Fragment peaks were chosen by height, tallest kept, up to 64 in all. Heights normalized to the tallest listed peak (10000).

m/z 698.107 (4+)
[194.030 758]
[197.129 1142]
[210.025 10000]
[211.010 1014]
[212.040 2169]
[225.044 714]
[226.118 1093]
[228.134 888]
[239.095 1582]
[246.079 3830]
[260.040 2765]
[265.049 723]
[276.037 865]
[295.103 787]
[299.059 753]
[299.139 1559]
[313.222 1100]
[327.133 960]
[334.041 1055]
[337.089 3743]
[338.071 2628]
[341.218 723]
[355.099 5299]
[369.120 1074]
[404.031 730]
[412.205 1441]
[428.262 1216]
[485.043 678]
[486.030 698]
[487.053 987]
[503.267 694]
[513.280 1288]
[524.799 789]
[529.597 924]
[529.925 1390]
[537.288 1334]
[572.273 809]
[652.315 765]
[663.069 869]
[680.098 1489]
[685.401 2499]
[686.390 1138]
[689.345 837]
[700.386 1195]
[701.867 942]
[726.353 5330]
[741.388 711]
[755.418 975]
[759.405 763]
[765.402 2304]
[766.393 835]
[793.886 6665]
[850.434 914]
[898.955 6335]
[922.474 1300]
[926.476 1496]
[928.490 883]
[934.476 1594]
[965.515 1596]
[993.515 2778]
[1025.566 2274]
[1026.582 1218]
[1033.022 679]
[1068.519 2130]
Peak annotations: 793.89: y16++, 898.96: y18++, 726.35: b7, 993.52: b10, 965.52: a10, 934.48: y19++, 412.21: b8++, 922.47: b9, 529.60: y16+++, 850.43: y17++, 928.49: b18++
Best candidate: NRPAASEPVAPLPANDRVGYGGPPSGSR, probability 0.90
PTMs: none | Formula: C119H189N39O39 | Backbone bonds with an ion: 7 of 27 | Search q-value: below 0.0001

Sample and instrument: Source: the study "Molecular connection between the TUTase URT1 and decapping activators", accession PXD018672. The sample was taken from Arabidopsis thaliana. Protease for the digest: trypsin.